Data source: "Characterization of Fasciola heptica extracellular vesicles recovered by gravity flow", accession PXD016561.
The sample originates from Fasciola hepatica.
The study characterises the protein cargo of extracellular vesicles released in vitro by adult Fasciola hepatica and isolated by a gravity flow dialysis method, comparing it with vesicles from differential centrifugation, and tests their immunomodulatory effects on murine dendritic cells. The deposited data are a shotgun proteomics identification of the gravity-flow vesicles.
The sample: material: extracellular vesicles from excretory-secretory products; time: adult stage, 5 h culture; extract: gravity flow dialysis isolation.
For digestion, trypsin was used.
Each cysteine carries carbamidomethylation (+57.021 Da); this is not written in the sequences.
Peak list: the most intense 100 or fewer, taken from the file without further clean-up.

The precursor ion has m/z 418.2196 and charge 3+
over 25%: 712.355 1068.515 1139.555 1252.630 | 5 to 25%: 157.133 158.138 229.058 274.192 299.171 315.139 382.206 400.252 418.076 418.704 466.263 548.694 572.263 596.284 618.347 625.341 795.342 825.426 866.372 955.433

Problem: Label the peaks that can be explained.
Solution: y_2+ (274.192); y_5+ (712.355); y_6+ (825.426); y_8+ (1068.515); y_9+ (1139.555); b_3+ (299.171); a_2+ (157.133)

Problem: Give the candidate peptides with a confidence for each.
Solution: LANELWHDVR (confident)

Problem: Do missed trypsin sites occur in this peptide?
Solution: None were missed.

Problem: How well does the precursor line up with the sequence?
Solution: A theoretical m/z of 418.2193 puts the error at +0.8 ppm.

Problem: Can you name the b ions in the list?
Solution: b3.

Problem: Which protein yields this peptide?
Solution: Dynein light chain (D915_000570, A0A4E0RRK0), residues 22 to 31.